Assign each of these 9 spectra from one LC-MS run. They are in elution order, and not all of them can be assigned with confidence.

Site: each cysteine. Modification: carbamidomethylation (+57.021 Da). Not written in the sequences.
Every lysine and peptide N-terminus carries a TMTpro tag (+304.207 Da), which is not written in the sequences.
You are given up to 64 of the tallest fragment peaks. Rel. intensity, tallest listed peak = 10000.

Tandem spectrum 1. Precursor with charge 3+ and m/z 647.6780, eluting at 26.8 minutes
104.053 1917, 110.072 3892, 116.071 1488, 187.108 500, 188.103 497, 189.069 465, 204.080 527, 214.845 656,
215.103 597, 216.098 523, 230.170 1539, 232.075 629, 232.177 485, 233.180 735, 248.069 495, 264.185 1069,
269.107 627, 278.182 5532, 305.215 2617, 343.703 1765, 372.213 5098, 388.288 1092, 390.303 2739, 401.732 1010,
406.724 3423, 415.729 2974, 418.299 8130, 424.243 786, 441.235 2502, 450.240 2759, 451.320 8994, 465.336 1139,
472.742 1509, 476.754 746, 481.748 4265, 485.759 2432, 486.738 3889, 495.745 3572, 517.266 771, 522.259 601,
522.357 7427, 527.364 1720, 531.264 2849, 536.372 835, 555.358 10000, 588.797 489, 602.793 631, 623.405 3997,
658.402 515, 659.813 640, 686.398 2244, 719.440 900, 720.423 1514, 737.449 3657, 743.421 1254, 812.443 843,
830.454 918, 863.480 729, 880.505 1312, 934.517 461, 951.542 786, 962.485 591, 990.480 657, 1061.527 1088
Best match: IHMGSCAE(me)NTAK
Confidence: 0.90
Runners-up: nothing close
Modifications: methylation on E8 | Residues whose order the peaks leave open: none
Interpreted peaks: {"104.053": "imm. M", "110.072": "imm. H", "187.108": "int(AE(me)-CO)", "188.103": "int(NT-CO)", "189.069": "int(MG)", "204.080": "int(CA-CO)", "215.103": "int(AE(me))", "216.098": "int(NT)", "232.075": "int(CA)", "248.069": "int(SC)", "269.107": "int(HM)", "278.182": "b2++", "305.215": "cleaved tag", "343.703": "b3++", "372.213": "b4++", "390.303": "a1", "406.724": "b5-H2O++", "415.729": "b5++", "418.299": "b1", "451.320": "y1", "486.738": "b6-H2O++", "495.745": "b6++", "522.259": "b7-H2O++", "522.357": "y2", "527.364": "a2", "531.264": "b7++", "555.358": "b2", "602.793": "b8++", "623.405": "y3", "658.402": "a3", "659.813": "b9++", "686.398": "b3", "719.440": "y4-H2O", "720.423": "y4-NH3", "737.449": "y4", "743.421": "b4", "812.443": "b5-H2O", "830.454": "b5", "863.480": "y5-NH3", "880.505": "y5", "934.517": "y6-NH3", "951.542": "y6", "962.485": "a6", "990.480": "b6", "1061.527": "b7"}

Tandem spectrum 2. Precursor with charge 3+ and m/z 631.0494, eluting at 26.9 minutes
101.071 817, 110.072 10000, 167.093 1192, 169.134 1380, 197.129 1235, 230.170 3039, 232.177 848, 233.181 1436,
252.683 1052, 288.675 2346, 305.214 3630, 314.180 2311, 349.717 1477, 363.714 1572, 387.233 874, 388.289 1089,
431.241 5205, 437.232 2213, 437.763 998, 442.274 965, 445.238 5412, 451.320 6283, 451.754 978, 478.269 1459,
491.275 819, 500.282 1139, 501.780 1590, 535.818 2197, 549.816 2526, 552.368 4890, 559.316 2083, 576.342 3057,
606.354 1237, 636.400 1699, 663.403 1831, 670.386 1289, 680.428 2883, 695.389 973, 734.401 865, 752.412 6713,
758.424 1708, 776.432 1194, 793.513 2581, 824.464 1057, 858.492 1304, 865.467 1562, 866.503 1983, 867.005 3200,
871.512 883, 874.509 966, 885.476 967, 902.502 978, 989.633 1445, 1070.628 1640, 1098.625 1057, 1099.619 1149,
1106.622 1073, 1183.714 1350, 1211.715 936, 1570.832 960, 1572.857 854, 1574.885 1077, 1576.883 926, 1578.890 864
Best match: RDPQTPVLQTK
Confidence: 0.99
Runners-up: nothing close
Modifications: only the fixed ones | Residues whose order the peaks leave open: R1-D2, P3-T5
Interpreted peaks: {"101.071": "imm. Q", "288.675": "b2++", "305.214": "cleaved tag", "451.320": "y1", "451.754": "b5++", "491.275": "b6-H2O++", "500.282": "b6++", "549.816": "b7++", "552.368": "y2", "559.316": "b2-NH3", "576.342": "b2", "606.354": "b8++", "663.403": "y3-NH3", "670.386": "b9++", "680.428": "y3", "793.513": "y4", "874.509": "a5", "885.476": "b5-NH3", "902.502": "b5", "989.633": "y6", "1070.628": "a7", "1098.625": "b7", "1183.714": "a8", "1211.715": "b8"}

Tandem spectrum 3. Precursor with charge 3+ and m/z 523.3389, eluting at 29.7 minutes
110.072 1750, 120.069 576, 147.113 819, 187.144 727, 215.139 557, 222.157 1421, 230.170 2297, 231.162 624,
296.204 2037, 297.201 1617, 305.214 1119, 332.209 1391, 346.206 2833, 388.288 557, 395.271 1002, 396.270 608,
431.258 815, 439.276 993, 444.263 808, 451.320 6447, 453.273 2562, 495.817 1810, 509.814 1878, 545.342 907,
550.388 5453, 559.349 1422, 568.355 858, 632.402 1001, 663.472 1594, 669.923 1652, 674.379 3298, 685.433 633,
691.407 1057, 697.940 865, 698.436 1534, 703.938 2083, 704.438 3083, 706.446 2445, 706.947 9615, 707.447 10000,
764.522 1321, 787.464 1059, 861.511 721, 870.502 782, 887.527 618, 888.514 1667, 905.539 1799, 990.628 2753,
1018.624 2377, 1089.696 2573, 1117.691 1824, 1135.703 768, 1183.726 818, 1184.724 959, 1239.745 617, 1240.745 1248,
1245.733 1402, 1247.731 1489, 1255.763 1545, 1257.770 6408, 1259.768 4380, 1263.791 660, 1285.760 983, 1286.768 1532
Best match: no peptide assigned

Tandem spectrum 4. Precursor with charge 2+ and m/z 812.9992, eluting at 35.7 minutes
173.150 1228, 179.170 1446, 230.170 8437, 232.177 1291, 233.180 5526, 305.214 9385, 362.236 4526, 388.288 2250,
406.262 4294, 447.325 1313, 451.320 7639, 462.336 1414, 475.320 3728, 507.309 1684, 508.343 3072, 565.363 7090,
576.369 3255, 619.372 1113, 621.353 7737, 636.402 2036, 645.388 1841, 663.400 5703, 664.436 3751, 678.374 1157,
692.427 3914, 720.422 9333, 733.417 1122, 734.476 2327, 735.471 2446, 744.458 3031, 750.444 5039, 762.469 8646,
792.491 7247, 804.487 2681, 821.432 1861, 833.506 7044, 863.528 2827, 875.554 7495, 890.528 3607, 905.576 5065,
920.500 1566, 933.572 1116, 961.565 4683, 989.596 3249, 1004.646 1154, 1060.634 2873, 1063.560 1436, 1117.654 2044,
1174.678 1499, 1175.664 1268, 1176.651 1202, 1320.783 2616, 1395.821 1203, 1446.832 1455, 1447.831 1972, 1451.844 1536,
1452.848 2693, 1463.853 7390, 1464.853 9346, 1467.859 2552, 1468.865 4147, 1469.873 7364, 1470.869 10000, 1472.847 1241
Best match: TTNVLGAVNK
Confidence: 0.99
Runners-up: nothing close
Modifications: only the fixed ones | Residues whose order the peaks leave open: none
Interpreted peaks: {"305.214": "cleaved tag", "406.262": "b1", "451.320": "y1", "507.309": "b2", "565.363": "y2", "621.353": "b3", "664.436": "y3", "692.427": "a4", "720.422": "b4", "735.471": "y4", "792.491": "y5", "804.487": "p-NH3++", "833.506": "b5", "890.528": "b6", "905.576": "y6", "933.572": "a7", "961.565": "b7", "1004.646": "y7", "1060.634": "b8", "1174.678": "b9"}

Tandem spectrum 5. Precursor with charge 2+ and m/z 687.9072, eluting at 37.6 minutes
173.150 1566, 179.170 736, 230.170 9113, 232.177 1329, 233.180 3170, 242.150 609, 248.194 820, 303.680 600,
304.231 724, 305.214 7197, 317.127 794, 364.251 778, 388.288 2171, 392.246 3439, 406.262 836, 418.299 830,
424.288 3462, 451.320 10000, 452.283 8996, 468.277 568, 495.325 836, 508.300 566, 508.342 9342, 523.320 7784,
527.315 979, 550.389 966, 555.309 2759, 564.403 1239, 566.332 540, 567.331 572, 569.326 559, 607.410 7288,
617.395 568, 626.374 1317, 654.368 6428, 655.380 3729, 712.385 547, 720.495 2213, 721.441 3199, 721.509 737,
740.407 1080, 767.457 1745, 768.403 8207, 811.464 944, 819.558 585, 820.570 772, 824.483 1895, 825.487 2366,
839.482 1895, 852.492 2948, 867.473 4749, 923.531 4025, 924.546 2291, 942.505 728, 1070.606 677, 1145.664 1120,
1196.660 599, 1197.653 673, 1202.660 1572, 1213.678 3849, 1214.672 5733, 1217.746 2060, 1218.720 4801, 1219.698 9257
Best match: FAMNVGK
Confidence: 0.99
Runners-up: nothing close
Modifications: only the fixed ones | Residues whose order the peaks leave open: M3-N4
Interpreted peaks: {"305.214": "cleaved tag", "317.127": "int(AMN)", "424.288": "a1", "451.320": "y1", "452.283": "b1", "495.325": "a2", "508.342": "y2", "523.320": "b2", "607.410": "y3", "740.407": "a4", "768.403": "b4", "839.482": "a5", "852.492": "y5", "867.473": "b5", "923.531": "y6"}

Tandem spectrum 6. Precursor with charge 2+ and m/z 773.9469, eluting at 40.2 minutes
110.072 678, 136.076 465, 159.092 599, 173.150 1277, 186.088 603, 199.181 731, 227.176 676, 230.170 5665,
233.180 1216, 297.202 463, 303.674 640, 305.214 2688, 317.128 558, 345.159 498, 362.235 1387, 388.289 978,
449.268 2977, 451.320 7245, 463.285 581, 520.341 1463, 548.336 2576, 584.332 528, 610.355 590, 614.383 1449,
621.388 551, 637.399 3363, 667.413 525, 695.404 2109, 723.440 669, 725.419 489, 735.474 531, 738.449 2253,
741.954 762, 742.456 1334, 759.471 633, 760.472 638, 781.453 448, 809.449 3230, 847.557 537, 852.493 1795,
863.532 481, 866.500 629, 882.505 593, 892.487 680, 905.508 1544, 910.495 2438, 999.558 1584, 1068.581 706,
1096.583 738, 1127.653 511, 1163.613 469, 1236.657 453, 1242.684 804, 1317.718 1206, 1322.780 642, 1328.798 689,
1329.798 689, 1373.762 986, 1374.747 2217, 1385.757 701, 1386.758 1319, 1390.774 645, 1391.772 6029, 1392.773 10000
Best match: GSVFNTWK
Confidence: 0.99
Runners-up: nothing close
Modifications: only the fixed ones | Residues whose order the peaks leave open: none
Interpreted peaks: {"159.092": "imm. W", "305.214": "cleaved tag", "362.235": "b1", "449.268": "b2", "451.320": "y1", "520.341": "a3", "548.336": "b3", "584.332": "y7-H2O++", "637.399": "y2", "667.413": "a4", "695.404": "b4", "738.449": "y3", "781.453": "a5", "809.449": "b5", "852.493": "y4", "882.505": "a6", "892.487": "b6-H2O", "910.495": "b6", "999.558": "y5", "1068.581": "a7", "1096.583": "b7"}

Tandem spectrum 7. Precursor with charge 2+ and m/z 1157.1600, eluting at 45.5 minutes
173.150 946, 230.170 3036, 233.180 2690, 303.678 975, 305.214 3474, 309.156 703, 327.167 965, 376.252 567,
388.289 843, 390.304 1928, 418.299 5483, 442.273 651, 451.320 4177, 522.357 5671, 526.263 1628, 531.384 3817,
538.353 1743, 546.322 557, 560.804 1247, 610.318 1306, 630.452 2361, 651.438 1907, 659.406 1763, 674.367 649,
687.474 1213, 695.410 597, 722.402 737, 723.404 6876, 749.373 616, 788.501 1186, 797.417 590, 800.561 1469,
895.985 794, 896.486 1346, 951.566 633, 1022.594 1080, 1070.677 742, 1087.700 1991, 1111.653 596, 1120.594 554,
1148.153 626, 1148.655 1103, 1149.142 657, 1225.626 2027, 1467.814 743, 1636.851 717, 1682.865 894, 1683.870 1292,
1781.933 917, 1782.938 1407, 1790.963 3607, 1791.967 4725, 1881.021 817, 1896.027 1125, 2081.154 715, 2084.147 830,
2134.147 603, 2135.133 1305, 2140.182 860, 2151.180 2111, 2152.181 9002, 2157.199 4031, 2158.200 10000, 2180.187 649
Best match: LIVGLMRPPAYCDAK isolated at M+1
Confidence: 0.99
Runners-up: nothing close
Modifications: only the fixed ones | Residues whose order the peaks leave open: M6-R7, P8-Y11, C12-D13
Interpreted peaks: {"305.214": "cleaved tag", "390.304": "a1", "418.299": "b1", "451.320": "y1", "522.357": "y2", "531.384": "b2", "630.452": "b3", "687.474": "b4", "797.417": "y4", "800.561": "b5", "895.985": "b13++", "896.486": "b13++ 13C", "1070.677": "b7-NH3", "1087.700": "b7", "1148.153": "p-NH3++", "1148.655": "p-NH3++ 13C", "1225.626": "y8", "1682.865": "y12", "1683.870": "y12 13C", "1781.933": "y13", "1782.938": "y13 13C", "1790.963": "b13", "1791.967": "b13 13C"}

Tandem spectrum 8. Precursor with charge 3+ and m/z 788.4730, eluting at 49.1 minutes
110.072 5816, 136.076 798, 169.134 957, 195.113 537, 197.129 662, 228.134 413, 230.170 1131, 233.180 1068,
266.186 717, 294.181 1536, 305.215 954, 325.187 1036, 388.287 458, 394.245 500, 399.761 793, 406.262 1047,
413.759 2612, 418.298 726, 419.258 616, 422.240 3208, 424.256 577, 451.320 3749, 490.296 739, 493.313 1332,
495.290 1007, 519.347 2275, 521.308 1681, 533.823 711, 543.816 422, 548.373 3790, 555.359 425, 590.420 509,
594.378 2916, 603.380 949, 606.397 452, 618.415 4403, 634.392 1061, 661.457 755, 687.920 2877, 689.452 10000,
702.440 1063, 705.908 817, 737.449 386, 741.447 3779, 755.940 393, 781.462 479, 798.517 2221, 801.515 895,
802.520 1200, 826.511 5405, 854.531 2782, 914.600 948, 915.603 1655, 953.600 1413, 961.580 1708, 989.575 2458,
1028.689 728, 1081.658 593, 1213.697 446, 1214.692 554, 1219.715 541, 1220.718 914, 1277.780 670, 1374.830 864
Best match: TLVAHYPPVQVLFE(me)K
Confidence: 0.90
Runners-up: nothing close
Modifications: methylation on E14 | Residues whose order the peaks leave open: P8-V9
Interpreted peaks: {"110.072": "imm. H", "136.076": "imm. Y", "169.134": "int(PV-CO)", "195.113": "int(PP)", "197.129": "int(PV)", "228.134": "int(VQ)", "294.181": "int(PPV)", "305.215": "cleaved tag", "325.187": "int(PVQ)", "406.262": "b1", "413.759": "b5++", "419.258": "y4-NH3++", "422.240": "int(PPVQ)", "424.256": "int(PVQV)", "451.320": "y1", "495.290": "b6++", "519.347": "b2", "521.308": "int(PPVQV)", "543.816": "b7++", "590.420": "a3", "594.378": "y2", "618.415": "b3", "634.392": "int(PPVQVL)", "661.457": "a4", "687.920": "y9++", "689.452": "b4", "705.908": "b10++", "741.447": "y3", "798.517": "a5", "826.511": "b5", "854.531": "y4", "953.600": "y5", "961.580": "a6", "989.575": "b6", "1081.658": "y6", "1277.780": "y8", "1374.830": "y9"}

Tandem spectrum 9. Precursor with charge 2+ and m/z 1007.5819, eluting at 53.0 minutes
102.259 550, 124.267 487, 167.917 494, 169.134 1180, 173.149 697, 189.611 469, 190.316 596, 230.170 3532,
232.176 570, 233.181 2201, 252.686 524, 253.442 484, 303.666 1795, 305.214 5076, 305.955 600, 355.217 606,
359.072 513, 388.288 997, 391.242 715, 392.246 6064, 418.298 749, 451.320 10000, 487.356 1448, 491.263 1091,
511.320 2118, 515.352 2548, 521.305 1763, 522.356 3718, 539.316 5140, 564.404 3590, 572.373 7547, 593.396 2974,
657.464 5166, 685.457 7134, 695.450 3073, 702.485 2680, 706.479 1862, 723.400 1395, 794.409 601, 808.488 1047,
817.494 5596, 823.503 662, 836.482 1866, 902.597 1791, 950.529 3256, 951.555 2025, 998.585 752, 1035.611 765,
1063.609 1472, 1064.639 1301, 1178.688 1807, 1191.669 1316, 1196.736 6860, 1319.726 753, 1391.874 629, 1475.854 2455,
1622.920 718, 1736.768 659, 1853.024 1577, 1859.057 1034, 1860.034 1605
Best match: SFPSINLQQMLK
Confidence: 0.99
Runners-up: nothing close
Modifications: only the fixed ones | Residues whose order the peaks leave open: P3-S4
Interpreted peaks: {"305.214": "cleaved tag", "392.246": "b1", "451.320": "y1", "511.320": "a2", "521.305": "b2-H2O", "539.316": "b2", "564.404": "y2", "695.450": "y3", "723.400": "b4", "808.488": "a5", "823.503": "y4", "836.482": "b5", "950.529": "b6", "951.555": "y5", "998.585": "p-H2O++", "1035.611": "a7", "1063.609": "b7", "1064.639": "y6", "1178.688": "y7", "1191.669": "b8", "1319.726": "b9", "1475.854": "y10", "1622.920": "y11"}

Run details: The origin of the sample is Homo sapiens. Sample details: material: cells; health: childhood B cell precursor acute lymphoblastic leukemia; extract: soluble protein after heat treatment; fraction: 56. Protease: trypsin. Recorded with HCD fragmentation (instrument: Q Exactive HF).